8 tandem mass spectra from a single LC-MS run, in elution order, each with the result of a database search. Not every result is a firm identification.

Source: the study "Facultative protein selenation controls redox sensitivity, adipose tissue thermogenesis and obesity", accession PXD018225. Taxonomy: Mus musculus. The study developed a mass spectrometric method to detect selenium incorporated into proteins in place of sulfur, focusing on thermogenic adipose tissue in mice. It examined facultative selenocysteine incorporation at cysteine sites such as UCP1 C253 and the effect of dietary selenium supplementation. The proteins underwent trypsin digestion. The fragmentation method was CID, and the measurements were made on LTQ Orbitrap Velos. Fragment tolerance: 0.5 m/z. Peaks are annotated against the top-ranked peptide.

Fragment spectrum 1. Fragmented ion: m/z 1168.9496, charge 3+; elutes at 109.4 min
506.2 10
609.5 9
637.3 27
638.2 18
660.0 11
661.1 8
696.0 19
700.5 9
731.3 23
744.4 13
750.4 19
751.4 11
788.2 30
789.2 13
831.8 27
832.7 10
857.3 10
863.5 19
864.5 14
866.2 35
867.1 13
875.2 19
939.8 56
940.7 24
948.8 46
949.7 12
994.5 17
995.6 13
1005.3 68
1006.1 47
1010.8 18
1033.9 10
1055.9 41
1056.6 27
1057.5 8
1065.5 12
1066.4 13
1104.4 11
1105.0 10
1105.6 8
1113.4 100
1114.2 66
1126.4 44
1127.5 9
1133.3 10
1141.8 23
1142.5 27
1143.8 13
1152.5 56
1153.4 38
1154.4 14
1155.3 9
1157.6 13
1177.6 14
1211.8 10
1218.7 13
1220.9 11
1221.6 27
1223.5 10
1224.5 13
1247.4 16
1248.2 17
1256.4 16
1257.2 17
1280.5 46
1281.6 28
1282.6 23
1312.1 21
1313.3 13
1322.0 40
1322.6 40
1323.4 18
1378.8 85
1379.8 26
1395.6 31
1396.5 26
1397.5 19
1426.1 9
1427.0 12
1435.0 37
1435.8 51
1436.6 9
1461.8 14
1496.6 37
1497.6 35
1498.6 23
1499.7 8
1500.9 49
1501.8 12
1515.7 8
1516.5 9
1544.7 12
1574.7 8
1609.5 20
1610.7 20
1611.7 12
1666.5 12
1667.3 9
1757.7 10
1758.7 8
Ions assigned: 506.2 y4; 609.5 b7^2; 637.3 y5; 660.0 b8^2; 700.5 b2; 750.4 y6; 751.4 y6+i; 788.2 b11^2; 863.5 y7; 864.5 y7+i; 875.2 b13^2; 948.8 b14^2; 994.5 y8; 995.6 y8+i; 1005.3 b15^2; 1055.9 b16^2; 1065.5 y9; 1113.4 b17^2; 1141.8 b18^2; 1152.5 y10; 1153.4 y10+i; 1220.9 b20^2; 1223.5 y11; 1256.4 b21^2; 1280.5 y12; 1281.6 y12+i; 1322.0 b22^2; 1395.6 y13; 1396.5 y13+i; 1435.0 b24^2; 1496.6 y14; 1497.6 y14+i; 1574.7 b11; 1609.5 y15; 1610.7 y15+i
Rank 1: (tmt)-IK(tmt)PYGTVTAANSSFLTDGASAMLIMSEDR
Probability correct: 99%
Modified residues: a TMT 6/10/11-plex tag on the N-terminus and a TMT 6/10/11-plex tag on K2; Formula: C147[13C]8H252N36[15N]2O49S2; Theoretical neutral mass: 3503.8046 Da; Error: +6.4 ppm; Peptide ends: one end was not made by the enzyme

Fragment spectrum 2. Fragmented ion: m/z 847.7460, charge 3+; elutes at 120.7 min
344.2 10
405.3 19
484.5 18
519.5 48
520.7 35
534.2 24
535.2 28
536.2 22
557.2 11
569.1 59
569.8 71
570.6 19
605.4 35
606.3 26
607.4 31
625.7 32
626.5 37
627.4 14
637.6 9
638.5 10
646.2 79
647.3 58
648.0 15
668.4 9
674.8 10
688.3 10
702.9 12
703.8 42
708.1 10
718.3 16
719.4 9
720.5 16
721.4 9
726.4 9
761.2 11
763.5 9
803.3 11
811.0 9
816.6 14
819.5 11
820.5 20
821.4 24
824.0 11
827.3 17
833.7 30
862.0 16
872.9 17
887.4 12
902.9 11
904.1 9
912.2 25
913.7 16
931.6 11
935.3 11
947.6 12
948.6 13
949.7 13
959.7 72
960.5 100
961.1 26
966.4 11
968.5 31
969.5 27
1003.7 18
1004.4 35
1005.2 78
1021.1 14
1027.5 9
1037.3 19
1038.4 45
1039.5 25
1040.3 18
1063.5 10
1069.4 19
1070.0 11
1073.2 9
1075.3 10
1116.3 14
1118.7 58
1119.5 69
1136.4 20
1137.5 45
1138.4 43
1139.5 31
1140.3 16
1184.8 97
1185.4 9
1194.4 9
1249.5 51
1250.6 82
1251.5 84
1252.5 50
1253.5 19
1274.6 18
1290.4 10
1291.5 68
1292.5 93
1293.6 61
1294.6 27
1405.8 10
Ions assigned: 405.3 y3; 534.2 y4; 605.4 y5; 646.2 a3 or y12^2; 718.3 y6; 719.4 y6+i; 803.3 b4; 819.5 y7; 947.6 y9; 966.4 b5; 968.5 b15^2; 1003.7 b16^2; 1037.3 b6; 1136.4 b7; 1249.5 b8
Rank 1: (tmt)-DC(nem)TEYAVLPMDGATLAEVMR via the M+2 peak
Probability correct: 90%
Modified residues: a TMT 6/10/11-plex tag on the N-terminus and N-ethylmaleimide on C2; Formula: C106[13C]4H176N25[15N]O36S3; Theoretical neutral mass: 2538.2007 Da

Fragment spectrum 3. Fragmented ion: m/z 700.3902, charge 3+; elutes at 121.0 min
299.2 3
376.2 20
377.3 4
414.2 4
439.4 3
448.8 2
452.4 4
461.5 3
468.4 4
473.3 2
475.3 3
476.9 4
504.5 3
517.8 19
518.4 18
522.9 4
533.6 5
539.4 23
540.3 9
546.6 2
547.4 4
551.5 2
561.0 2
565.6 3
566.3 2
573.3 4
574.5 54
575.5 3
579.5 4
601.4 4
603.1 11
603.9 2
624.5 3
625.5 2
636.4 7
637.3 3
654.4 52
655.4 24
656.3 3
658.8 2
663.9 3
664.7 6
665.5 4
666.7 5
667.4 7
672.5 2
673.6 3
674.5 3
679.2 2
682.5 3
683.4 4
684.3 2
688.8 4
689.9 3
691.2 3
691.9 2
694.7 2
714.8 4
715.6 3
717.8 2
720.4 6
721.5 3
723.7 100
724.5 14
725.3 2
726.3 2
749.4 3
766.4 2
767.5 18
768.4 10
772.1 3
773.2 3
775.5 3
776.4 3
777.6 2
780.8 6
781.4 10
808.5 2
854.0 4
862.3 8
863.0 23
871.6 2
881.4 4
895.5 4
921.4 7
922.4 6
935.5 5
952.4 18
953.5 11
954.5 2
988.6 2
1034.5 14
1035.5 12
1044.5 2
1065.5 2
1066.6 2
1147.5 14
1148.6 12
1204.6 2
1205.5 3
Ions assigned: 376.2 y1; 377.3 y1+i; 517.8 b7^2; 539.4 y2; 540.3 y2+i; 573.3 b3; 574.5 b8^2; 603.1 b9^2; 636.4 y3-H2O; 654.4 y3; 655.4 y3+i; 720.4 b4; 721.5 b4+i; 723.7 b11^2; 749.4 y4-H2O; 767.5 y4; 768.4 y4+i; 862.3 b13^2; 895.5 y5; 921.4 b6; 935.5 y6-NH3; 952.4 y6; 953.5 y6+i; 1034.5 b7; 1065.5 y7; 1147.5 b8; 1148.6 b8+i; 1204.6 b9
Rank 1: (tmt)-DS(fo)IFSNLIGQLDYK(tmt)
Probability correct: 80%
Other contenders: anything else (20%)

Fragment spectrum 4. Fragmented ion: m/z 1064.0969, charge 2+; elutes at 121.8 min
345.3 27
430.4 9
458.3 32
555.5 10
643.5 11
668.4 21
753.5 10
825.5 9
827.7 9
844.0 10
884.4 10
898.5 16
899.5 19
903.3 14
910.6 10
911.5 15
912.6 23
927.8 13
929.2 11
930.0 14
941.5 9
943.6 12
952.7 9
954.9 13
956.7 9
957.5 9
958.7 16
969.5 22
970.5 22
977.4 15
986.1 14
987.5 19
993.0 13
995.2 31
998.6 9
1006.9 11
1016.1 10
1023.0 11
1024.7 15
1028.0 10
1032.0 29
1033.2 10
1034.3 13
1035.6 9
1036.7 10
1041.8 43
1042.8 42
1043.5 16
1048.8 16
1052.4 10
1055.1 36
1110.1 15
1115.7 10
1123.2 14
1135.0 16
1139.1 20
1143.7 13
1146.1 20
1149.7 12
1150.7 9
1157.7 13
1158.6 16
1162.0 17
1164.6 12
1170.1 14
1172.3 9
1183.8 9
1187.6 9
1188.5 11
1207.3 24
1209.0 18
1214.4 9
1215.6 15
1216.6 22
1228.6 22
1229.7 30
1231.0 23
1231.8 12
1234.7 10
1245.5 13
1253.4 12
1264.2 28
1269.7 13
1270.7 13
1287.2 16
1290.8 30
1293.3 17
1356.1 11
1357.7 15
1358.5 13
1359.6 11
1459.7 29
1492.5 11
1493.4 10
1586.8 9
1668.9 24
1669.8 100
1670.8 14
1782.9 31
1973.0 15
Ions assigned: 345.3 b1; 458.3 b2; 555.5 b3; 668.4 b4; 753.5 y7; 898.5 b6; 911.5 y9; 941.5 a7; 969.5 b7; 1157.7 y11; 1215.6 b9; 1228.6 y12; 1357.7 y13; 1668.9 y16
Rank 1: (tmt)-DLPITEAVFSALVTGHAR via the M+1 peak
Probability correct: 99%
Modified residues: a TMT 6/10/11-plex tag on the N-terminus; Formula: C93[13C]4H157N24[15N]O28; Theoretical neutral mass: 2125.1734 Da

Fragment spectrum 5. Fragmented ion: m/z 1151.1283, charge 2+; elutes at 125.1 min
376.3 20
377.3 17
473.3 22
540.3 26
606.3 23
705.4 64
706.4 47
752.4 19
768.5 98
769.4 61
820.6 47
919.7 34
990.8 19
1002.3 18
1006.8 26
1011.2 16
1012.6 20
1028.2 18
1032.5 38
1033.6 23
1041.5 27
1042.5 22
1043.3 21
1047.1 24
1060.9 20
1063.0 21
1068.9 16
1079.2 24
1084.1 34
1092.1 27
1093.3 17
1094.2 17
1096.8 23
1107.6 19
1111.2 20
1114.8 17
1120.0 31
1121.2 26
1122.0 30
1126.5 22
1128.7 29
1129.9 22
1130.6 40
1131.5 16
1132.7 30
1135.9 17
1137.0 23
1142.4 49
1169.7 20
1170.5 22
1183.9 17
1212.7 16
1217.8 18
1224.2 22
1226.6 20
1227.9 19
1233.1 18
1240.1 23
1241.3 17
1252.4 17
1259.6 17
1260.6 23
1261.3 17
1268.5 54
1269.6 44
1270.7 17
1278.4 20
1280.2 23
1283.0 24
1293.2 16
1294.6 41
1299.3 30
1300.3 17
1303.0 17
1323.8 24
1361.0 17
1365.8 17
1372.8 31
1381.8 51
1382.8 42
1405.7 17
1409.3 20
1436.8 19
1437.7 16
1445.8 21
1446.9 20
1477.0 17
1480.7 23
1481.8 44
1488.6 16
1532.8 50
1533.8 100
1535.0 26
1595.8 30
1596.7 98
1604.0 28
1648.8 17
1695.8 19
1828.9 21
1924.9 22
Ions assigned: 376.3 y1; 540.3 b2; 606.3 y3; 705.4 y4; 768.5 b4; 769.4 b4+i; 820.6 y5; 919.7 y6; 1032.5 y7; 1033.6 y7+i; 1041.5 b7; 1042.5 b7+i; 1142.4 precursor-H2O^2; 1170.5 b8; 1260.6 y9; 1365.8 b10-NH3; 1481.8 b11; 1533.8 y12; 1535.0 y12+i; 1596.7 b12; 1648.8 y13; 1695.8 b13; 1924.9 y15
Rank 1: (tmt)-FYLDSGEQ(deam)VLVDVETK(tmt)
Probability correct: 55%
Other contenders: (tmt)-FYLDSGEQVLVDVETK(tmt) via the M+1 peak (25%); anything else (20%)
Either deamidation, or the instrument picked a heavier isotope.

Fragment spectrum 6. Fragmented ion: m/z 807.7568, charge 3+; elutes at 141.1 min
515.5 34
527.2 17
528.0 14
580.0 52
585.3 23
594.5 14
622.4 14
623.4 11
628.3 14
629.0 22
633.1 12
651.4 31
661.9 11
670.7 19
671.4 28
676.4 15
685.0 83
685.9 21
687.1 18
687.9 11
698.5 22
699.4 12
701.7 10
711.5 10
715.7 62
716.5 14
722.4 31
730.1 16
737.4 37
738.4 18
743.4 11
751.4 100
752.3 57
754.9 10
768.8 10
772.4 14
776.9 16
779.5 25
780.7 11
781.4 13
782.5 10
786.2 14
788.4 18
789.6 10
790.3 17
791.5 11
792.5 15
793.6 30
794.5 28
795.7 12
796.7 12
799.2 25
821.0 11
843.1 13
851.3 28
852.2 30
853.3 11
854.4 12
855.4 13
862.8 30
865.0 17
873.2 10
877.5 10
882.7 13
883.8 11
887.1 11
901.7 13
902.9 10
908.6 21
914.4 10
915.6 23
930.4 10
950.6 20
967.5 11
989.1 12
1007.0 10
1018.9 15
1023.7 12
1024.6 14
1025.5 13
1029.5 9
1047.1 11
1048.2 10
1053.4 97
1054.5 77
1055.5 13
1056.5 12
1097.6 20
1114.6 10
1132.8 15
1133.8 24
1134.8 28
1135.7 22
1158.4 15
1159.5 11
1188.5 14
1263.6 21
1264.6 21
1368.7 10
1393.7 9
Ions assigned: 515.5 b7^2; 580.0 b8^2; 585.3 b3; 628.3 b9^2; 685.0 b10^2; 698.5 b4; 699.4 b4+i; 781.4 b5-H2O; 862.8 y14^2; 914.4 b6; 950.6 b14^2; 1029.5 b7; 1053.4 y8; 1054.5 y8+i; 1158.4 b8; 1159.5 b8+i; 1263.6 y10; 1264.6 y10+i; 1368.7 b10
Rank 1: (tmt)-AFHITN(deam)DEPIPFWTFLSR
Probability correct: 95%
Modified residues: a TMT 6/10/11-plex tag on the N-terminus and deamidation on N6; Formula: C113[13C]4H166N25[15N]O30; Theoretical neutral mass: 2420.2368 Da; Error: +4.9 ppm

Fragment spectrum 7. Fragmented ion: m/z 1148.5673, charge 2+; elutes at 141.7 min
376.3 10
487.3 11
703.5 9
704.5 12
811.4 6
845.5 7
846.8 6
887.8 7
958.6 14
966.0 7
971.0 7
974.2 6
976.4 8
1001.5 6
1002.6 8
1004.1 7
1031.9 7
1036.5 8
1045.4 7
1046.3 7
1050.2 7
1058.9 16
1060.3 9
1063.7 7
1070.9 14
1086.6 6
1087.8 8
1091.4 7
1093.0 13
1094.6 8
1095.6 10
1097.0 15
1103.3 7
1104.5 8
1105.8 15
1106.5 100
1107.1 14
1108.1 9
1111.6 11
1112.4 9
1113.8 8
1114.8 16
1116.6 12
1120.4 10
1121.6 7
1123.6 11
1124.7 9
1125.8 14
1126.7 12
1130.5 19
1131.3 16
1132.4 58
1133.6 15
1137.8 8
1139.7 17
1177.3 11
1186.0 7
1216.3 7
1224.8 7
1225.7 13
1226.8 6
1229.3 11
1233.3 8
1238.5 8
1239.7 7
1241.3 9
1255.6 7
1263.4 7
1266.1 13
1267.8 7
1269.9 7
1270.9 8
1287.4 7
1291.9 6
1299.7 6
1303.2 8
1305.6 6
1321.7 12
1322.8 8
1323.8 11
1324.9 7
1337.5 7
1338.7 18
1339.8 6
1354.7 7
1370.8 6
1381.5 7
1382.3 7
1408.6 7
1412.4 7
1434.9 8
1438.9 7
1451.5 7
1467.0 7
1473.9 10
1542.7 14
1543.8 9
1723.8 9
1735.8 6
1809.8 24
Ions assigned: nothing assigned
Rank 1: not identified

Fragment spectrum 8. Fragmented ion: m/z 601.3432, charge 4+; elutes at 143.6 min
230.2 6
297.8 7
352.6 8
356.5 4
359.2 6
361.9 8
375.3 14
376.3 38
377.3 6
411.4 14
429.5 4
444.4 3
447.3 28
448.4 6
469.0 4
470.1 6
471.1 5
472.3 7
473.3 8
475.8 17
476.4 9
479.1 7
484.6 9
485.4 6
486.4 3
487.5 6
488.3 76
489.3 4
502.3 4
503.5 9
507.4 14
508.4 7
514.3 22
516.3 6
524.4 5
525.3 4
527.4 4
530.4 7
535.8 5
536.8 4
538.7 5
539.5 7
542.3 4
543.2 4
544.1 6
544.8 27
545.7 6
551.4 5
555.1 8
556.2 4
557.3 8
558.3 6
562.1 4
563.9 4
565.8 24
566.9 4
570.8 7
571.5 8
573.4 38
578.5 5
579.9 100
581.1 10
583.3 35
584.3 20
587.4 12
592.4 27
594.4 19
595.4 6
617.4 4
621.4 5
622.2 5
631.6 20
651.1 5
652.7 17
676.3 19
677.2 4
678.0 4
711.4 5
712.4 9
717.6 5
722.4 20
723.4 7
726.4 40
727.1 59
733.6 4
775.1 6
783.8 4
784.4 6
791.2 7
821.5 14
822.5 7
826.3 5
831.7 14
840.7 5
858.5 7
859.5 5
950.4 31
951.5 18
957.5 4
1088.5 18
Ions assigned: 359.2 y1-NH3; 361.9 y4^2 or b4^2; 376.3 y1; 377.3 y1+i; 411.4 b5^2; 447.3 y2; 448.4 y2+i; 475.8 b6^2; 570.8 y8^2; 594.4 y3; 595.4 y3+i; 621.4 y9^2; 631.6 b9^2; 722.4 y4 or b4; 726.4 y11^2; 821.5 b5; 822.5 b5+i; 831.7 b13-H2O^2 or y13-H2O^2; 950.4 b6; 951.5 b6+i
Rank 1: (tmt)-TYLDVEPITGFTLQFAK(tmt) via the M+1 peak
Probability correct: 99%
Modified residues: a TMT 6/10/11-plex tag on the N-terminus and a TMT 6/10/11-plex tag on K17; Formula: C108[13C]8H179N21[15N]2O31; Theoretical neutral mass: 2400.3346 Da